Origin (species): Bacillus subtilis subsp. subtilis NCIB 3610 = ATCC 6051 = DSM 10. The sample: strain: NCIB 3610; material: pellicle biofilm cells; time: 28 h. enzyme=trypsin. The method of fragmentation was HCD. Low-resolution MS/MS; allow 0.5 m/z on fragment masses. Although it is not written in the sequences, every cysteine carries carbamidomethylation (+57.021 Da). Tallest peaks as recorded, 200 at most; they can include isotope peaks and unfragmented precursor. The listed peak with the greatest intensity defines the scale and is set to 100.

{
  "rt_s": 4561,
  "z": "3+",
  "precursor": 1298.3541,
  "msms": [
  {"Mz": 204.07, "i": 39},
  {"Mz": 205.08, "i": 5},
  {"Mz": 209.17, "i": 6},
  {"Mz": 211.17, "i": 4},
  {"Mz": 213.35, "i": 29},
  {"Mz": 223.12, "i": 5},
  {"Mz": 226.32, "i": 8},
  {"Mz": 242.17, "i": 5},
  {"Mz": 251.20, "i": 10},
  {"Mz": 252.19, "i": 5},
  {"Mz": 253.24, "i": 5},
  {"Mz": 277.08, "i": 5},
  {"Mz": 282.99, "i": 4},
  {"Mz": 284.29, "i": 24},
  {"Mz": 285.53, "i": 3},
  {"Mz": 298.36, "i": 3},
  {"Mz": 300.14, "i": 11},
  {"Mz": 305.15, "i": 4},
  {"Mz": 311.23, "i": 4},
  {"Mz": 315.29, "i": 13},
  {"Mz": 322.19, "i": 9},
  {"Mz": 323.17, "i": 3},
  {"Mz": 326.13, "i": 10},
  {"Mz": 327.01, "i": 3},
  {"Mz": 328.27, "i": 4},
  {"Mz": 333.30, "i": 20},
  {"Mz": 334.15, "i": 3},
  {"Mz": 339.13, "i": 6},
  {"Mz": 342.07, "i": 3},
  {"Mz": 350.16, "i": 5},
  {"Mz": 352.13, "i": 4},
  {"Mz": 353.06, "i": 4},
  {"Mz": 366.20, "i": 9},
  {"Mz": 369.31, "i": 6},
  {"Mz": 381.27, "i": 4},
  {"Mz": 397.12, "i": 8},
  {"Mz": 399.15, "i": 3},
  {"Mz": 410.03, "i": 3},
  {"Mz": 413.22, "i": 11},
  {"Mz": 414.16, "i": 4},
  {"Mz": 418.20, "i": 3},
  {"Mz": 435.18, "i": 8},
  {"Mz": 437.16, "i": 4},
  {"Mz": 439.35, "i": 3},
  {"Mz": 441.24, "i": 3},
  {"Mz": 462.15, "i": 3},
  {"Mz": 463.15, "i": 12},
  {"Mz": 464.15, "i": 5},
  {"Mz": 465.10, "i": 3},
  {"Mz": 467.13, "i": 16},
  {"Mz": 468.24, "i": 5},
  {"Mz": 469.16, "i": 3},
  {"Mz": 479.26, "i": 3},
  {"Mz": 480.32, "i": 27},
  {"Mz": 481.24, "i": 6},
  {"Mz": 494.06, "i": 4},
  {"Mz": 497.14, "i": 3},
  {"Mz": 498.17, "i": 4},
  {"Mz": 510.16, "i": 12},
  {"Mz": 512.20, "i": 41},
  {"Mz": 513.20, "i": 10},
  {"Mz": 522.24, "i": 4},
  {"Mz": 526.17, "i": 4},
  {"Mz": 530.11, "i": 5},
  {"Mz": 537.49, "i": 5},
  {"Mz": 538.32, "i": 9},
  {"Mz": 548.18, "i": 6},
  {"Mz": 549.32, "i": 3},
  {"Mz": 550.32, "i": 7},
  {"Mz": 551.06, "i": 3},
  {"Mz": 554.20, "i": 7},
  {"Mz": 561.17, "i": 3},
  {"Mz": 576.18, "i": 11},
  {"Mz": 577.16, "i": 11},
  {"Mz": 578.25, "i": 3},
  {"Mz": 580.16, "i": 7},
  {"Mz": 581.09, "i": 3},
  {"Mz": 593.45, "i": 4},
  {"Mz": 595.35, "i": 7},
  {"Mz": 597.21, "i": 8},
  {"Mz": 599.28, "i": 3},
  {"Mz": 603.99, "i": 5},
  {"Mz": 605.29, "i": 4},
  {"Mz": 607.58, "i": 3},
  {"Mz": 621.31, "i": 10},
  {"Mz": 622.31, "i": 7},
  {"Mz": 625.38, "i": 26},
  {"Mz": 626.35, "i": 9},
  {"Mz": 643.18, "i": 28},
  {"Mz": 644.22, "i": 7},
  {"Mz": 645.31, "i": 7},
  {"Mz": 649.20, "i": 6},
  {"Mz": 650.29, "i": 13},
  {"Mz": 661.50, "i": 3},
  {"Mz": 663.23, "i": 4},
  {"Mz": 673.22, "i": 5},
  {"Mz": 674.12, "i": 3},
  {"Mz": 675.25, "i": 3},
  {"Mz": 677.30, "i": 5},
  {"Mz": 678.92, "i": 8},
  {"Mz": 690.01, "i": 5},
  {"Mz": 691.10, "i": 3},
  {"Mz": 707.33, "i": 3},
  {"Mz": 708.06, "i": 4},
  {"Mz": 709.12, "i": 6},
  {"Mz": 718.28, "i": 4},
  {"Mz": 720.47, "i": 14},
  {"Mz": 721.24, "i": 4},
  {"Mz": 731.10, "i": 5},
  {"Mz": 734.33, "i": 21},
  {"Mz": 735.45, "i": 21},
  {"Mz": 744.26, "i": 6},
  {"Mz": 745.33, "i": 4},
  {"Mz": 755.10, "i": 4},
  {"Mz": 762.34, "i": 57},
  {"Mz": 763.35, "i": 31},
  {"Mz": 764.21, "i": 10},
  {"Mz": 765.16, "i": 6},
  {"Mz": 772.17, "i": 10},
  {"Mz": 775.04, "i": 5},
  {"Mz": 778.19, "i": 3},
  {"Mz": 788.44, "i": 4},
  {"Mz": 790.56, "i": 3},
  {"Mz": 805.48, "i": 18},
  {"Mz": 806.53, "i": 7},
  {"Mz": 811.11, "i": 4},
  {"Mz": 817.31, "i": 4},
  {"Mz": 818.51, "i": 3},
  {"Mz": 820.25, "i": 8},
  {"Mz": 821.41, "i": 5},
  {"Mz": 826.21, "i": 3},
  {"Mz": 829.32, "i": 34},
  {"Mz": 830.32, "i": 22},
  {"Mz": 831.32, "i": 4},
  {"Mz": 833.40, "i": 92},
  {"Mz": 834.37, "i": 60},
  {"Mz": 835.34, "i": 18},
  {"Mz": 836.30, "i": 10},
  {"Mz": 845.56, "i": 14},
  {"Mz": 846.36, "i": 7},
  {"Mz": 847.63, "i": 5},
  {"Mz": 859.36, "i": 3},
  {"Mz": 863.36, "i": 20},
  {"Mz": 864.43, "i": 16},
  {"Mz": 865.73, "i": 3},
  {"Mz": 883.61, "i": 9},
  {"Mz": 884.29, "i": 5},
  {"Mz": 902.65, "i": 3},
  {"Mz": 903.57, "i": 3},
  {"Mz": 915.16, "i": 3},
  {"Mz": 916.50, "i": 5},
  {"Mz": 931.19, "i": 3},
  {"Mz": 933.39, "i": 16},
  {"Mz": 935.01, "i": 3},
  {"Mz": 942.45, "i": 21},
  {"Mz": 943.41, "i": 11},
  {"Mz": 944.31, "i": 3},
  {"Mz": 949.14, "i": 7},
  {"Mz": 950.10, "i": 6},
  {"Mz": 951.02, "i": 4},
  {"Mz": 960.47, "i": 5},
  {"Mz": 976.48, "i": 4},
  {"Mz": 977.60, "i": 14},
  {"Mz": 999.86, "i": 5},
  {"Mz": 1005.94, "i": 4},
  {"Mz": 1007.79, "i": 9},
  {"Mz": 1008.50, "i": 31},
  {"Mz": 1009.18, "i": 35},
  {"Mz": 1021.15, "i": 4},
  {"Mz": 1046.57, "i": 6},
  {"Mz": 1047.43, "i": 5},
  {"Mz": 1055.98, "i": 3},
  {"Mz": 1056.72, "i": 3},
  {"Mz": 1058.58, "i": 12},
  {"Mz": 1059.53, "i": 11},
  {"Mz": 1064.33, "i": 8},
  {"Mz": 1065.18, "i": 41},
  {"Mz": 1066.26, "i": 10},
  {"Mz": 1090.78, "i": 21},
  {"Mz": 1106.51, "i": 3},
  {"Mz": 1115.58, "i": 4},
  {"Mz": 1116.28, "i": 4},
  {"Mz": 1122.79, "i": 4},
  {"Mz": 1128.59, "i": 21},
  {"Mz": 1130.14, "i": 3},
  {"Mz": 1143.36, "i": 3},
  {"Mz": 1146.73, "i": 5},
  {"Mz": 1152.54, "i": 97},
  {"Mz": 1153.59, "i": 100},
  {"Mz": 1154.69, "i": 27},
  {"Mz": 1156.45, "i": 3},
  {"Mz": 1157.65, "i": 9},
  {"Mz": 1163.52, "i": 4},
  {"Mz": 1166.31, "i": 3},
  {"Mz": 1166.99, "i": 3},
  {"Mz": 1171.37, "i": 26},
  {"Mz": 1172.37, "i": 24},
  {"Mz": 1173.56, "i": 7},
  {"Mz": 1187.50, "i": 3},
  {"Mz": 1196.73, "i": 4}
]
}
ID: VIALDLHAPQIQGFFDIPIDHLMGVPILGEYFEGK
ID confidence: near certain
Elemental formula: C184H278N42O49S
Monoisotopic mass: 3892.0274 Da
Precursor error: +3.4 ppm
Share of listed intensity explained: 46%
Cleavages seen: 19 of 34
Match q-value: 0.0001
Protein: Ribose-phosphate pyrophosphokinase (prs, P14193)
Location: 130-164
Measured neutral mass: 3892.040 Da
Residues whose order the peaks leave open: V1-A3, L4-D5, P9-Q10, I11-Q12, G13-D16, P18-D20, H21-L22, M23-V25, P26-I27, G34-K35
What each peak is:
m/z 1153.59: b11-H2O
m/z 1152.54: y10
m/z 833.40: b8
m/z 834.37: b8 M+1
m/z 762.34: b7
m/z 512.20: b5
m/z 204.07: y2
m/z 829.32: y7
m/z 763.35: b7 M+1
m/z 1008.50: y18^2
m/z 643.18: y5
m/z 480.32: y4
m/z 1154.69: b11-H2O M+1
m/z 625.38: b6
m/z 284.29: b3
m/z 830.32: y7 M+1
m/z 942.45: y8
m/z 333.30: y3
m/z 805.48: a8
m/z 845.56: y15^2
m/z 720.47: y13^2
m/z 650.29: b12^2
m/z 463.15: y4-NH3
m/z 1058.58: b10
m/z 943.41: y8 M+1
m/z 513.20: b5 M+1
m/z 772.17: y6
m/z 626.35: b6 M+1
m/z 883.61: b16^2
m/z 322.19: y5^2
m/z 644.22: y5 M+1
m/z 481.24: y4 M+1
m/z 464.15: y4-NH3 M+1